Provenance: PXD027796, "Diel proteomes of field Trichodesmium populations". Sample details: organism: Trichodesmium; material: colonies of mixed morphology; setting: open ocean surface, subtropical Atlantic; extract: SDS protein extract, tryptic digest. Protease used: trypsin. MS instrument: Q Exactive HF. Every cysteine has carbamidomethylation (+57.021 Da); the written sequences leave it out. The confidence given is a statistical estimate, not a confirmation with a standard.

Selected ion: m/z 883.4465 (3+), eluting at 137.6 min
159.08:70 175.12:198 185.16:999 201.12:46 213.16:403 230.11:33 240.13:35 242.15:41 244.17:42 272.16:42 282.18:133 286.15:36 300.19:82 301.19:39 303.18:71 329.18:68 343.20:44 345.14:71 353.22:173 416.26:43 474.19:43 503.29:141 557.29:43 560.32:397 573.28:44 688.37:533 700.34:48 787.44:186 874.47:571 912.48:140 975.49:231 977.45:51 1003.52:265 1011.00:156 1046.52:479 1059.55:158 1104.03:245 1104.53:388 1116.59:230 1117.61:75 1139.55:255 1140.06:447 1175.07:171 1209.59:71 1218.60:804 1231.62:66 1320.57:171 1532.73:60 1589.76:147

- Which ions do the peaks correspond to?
  175.12: y1 +R | 303.18: y2 +Q | 416.26: y3 +I | 503.29: y4 +S | 560.32: y5 +G | 688.37: y6 +Q | 787.44: y7 +V | 874.47: y8 +S | 1003.52: y9 +E | 1116.59: y10 +L | 1231.62: y11 +D | 1589.76: y15 | 975.49: y18(2+) +GRF | 1011.00: y19(2+) +A | 1046.52: y20(2+) +A | 1104.03: y21(2+) +D | 1139.55: y22(2+) +A | 1175.07: y23(2+) +A | 300.19: b3 +VVT | 557.29: b6 +AAD | 912.48: b10 | 1059.55: b11 +F | 1532.73: b16 | 286.15: y2-17 | 282.18: b3-18 | 353.22: b4-18 | 201.12: int. VT | 242.15: int. IQ | 272.16: int. VTA | 329.18: int. SIQ | 343.20: int. VTAA | 1104.53: y21(2+) isotope | 1140.06: y22(2+) isotope

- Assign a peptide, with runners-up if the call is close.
  VVTAADAAGRFPSSSDLESVQGSIQR - 99%

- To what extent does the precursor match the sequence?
  The computed m/z is 883.4473; the error is therefore -0.9 ppm.

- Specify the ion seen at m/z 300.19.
  m/z 300.19 is assigned as b3, that is, the first 3 residues (VVT), charge 1+.

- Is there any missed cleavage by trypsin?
  It contains 1, located after R10.